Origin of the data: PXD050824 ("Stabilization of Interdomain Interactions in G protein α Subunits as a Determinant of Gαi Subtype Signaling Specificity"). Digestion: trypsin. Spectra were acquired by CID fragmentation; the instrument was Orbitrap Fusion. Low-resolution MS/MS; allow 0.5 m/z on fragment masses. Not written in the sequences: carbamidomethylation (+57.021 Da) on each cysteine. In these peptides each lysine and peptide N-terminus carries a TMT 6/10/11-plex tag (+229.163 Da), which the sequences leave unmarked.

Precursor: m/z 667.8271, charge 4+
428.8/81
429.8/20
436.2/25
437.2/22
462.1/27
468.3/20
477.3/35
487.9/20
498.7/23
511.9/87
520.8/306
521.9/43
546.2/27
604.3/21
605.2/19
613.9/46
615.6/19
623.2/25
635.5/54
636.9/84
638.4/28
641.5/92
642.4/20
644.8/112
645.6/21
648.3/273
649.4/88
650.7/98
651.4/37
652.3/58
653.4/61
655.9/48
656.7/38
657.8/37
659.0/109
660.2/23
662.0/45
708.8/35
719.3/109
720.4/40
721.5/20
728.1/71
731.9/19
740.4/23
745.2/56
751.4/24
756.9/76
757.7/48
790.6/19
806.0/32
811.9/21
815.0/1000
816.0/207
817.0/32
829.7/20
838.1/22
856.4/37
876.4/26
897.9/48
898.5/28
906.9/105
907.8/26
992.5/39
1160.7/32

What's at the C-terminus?
Arginine, i.e. R.

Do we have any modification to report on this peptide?
Negative.

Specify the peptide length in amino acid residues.
18 residues in total.

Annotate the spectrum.
y3 +NFR at 436.2, y5 +PD at 648.3, y6 +A at 719.3, y7 +H at 856.4, y7^2+ at 428.8, y9^2+ +PS at 520.8, b9^2+ at 815.0, b11^2+ +PS at 906.9, y9-H2O^2+ at 511.9, y5 isotope at 649.4, y6 isotope at 720.4

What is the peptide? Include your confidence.
DKYMTETWDPSHAPDNFR - 99%

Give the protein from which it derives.
Solute carrier family 12 member 4 (SLC12A4, Q9UP95), residues 987 to 1004.

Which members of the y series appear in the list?
y3, y5, y6, y7 and y9.